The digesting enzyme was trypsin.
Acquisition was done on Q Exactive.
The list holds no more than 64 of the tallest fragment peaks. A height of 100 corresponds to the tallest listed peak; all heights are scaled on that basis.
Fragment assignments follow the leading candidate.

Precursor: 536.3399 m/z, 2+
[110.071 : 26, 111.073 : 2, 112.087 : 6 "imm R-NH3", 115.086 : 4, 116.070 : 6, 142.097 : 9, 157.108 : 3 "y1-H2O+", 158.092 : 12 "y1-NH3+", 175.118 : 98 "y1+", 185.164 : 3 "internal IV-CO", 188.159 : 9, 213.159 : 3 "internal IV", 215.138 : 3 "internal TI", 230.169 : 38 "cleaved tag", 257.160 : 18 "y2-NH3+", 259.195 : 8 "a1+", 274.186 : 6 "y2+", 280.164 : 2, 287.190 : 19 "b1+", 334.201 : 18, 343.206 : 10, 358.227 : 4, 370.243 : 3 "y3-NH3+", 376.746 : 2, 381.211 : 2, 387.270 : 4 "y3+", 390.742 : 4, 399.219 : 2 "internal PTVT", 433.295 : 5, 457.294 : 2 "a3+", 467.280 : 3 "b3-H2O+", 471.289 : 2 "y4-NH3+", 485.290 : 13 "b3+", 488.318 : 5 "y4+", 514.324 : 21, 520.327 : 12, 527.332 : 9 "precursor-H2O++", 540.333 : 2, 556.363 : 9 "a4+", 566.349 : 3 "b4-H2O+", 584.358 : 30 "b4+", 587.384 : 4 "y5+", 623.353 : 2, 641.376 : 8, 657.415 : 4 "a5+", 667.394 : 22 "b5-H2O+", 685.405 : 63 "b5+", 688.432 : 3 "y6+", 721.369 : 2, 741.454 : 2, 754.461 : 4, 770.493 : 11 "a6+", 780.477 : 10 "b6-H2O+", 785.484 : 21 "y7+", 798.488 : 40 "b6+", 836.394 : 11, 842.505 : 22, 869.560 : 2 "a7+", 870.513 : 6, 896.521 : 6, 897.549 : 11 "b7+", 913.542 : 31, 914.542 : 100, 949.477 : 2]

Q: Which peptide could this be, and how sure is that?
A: {"(+229.16)-GPTVTIVR": "99%"}

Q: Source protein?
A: Uncharacterized protein (NEMVEDRAFT_v1g208243, A7S831), residues 683 to 690; number of other genes with the same peptide: 1.

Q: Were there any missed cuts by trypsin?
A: There are none.